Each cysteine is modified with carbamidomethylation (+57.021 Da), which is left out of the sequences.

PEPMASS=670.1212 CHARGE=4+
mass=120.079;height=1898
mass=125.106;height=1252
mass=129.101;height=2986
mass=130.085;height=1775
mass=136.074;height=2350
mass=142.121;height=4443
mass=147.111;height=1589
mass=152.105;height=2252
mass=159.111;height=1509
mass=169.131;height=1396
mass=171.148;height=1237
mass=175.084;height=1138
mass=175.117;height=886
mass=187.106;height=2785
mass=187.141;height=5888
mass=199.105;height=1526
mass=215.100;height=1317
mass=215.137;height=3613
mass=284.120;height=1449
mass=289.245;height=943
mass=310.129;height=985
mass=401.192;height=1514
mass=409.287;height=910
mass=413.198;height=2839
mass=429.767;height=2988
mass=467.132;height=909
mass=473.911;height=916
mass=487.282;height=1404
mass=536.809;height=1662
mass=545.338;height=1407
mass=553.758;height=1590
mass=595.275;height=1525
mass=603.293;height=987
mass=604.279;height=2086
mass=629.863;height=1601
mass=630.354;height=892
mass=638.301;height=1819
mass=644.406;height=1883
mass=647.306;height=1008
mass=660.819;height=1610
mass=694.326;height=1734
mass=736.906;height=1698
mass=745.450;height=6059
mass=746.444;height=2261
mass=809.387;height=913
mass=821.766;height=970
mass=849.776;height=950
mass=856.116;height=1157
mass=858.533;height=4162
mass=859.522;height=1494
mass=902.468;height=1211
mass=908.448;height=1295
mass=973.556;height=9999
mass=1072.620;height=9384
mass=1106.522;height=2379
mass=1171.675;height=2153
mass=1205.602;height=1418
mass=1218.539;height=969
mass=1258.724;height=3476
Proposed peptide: LTGM(ox)SFRVPTVDVSVVDLTVRLEK
How sure: secure
Mods: oxidation on M4 | Chemical formula: C118H201N31O37S | Observed mass: 2676.456 Da
Fragment annotation:
147.111 → y1 +K
545.338 → y4 +RLE
644.406 → y5 +V
745.450 → y6 +T
858.533 → y7 +L
429.767 → y7^2+
973.556 → y8 +D
487.282 → y8^2+
1072.620 → y9 +V
536.809 → y9^2+
1171.675 → y10 +V
1258.724 → y11 +S
629.863 → y11^2+
736.906 → y13^2+ +DV
821.766 → y22^3+
215.137 → b2 +LT
809.387 → b7
908.448 → b8 +V
1205.602 → b11 +PTV
660.819 → b12^2+ +D
129.101 → y1-H2O
130.085 → y1-NH3
187.141 → a2
159.111 → internal-VS-CO
187.106 → internal-VS
199.105 → internal-PT
215.100 → internal-VD
413.198 → internal-PTVD
120.079 → immonium F

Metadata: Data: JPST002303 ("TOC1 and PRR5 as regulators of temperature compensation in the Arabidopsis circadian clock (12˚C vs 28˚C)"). Sample origin: Arabidopsis thaliana. The protease used was trypsin. These are HCD spectra acquired on Orbitrap Exploris 480.